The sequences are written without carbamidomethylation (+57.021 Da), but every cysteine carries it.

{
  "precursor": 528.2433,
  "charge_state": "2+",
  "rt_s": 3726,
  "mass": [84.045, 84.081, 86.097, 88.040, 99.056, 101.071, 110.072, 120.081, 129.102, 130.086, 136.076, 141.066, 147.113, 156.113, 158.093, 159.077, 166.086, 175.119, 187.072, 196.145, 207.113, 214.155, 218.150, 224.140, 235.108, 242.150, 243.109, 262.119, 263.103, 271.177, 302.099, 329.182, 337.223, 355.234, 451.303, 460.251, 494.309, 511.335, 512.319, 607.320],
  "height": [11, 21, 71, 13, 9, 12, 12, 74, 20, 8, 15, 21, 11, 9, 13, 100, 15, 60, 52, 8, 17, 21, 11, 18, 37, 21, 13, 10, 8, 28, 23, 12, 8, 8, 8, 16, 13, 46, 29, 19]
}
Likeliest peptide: DADFFNQAK (near certain, 99%)
Monoisotopic mass: 1054.4720 Da
Intensity explained: 44%
Neutral mass: 1054.472 Da
Order not shown by the fragments: D1-A2, N6-Q7
Explained peaks: y(1) (147.113); y(2) (218.150); y(4) (460.251); y(5) (607.320); b(2) (187.072); b(3) (302.099); y(1)-H2O (129.102); y(1)-NH3 (130.086); y(3)-NH3 (329.182); a(1) (88.040); a(2) (159.077); Imm-Q-NH3 (84.045); Imm-K-NH3 (84.081); Imm-Q (101.071); Imm-F (120.081)

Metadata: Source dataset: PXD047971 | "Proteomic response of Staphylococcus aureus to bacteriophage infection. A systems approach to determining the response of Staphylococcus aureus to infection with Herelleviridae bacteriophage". Species of origin: Staphylococcus aureus. The sample: strain: SA191REV (sequence type 239); material: cells; medium: LB. The proteins were cleaved with trypsin. Recorded on Q Exactive HF.